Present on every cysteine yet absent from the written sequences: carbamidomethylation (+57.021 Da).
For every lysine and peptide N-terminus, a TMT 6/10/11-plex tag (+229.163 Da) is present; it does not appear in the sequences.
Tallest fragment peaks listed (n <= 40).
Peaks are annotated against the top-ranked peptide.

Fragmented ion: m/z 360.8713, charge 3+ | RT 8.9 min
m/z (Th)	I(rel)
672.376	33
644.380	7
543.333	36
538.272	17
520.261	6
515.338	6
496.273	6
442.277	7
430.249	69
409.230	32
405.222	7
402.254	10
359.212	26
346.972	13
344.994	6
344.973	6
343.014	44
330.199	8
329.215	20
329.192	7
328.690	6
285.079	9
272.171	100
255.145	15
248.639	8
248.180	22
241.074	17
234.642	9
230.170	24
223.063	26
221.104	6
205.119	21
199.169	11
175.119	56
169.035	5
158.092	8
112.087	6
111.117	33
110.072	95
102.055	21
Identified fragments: 175.119 -> y1, 272.171 -> y2, 409.230 -> y3, 205.119 -> y3++, 538.272 -> y4, 359.212 -> b1, 430.249 -> b2, 543.333 -> b3, 672.376 -> b4, 405.222 -> b5++, 158.092 -> y1-NH3, 255.145 -> y2-NH3, 520.261 -> y4-H2O, 402.254 -> a2, 515.338 -> a3, 644.380 -> a4, 102.055 -> Imm-E, 110.072 -> Imm-H, 112.087 -> Imm-R-NH3, 230.170 -> intact tag
Best hit: EALEHPR
Certainty: very high
Also possible: -
Modified residues: only the fixed ones
Precursor mass error: -0.5 ppm
Cleavages seen: 6 of 6
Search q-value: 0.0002
From protein: DNA topoisomerase 1 (topA, A0ABX6NIU0)
Location: 120-126
Residues whose order the peaks leave open: none

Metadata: Sample: Oceanidesulfovibrio marinus. Conditions of this sample: run type: fraction series; strain: CS1; material: cells. Proteins were cut into peptides with trypsin. Measured on Q Exactive Plus (HCD).